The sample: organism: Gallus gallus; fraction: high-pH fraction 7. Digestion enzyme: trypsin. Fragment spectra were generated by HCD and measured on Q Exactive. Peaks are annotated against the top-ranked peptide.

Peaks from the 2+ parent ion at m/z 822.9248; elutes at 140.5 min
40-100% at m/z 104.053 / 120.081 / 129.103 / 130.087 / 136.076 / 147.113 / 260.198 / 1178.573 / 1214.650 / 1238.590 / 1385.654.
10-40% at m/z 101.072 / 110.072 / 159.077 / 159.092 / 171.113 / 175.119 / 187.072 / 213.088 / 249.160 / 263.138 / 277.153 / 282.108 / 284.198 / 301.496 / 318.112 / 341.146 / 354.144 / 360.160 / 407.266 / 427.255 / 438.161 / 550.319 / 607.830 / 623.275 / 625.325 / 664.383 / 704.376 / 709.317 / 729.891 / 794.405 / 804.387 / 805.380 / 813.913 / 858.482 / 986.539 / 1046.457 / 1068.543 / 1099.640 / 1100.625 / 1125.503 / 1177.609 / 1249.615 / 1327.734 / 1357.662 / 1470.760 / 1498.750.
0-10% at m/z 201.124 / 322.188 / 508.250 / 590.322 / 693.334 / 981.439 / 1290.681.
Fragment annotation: 101.072 (Q immonium), 104.053 (M immonium), 110.072 (H immonium), 120.081 (F immonium), 129.103 (y1-H2O), 130.087 (y1-NH3), 147.113 (y1), 159.077 (a2), 187.072 (b2), 201.124 (internal SL), 260.198 (y2), 318.112 (b3), 360.160 (internal MLD), 407.266 (y3), 550.319 (y9++), 607.830 (y10++), 664.383 (y11++), 693.334 (b12++), 729.891 (y12++), 794.405 (y13++), 813.913 (p-H2O++), 858.482 (y7), 981.439 (b8), 986.539 (y8), 1099.640 (y9), 1125.503 (b10), 1214.650 (y10), 1238.590 (b11), 1327.734 (y11), 1357.662 (a12), 1385.654 (b12), 1498.750 (b13)
Interpretation: GEMLDLQH(cam)GSLFLK
ID confidence: 0.75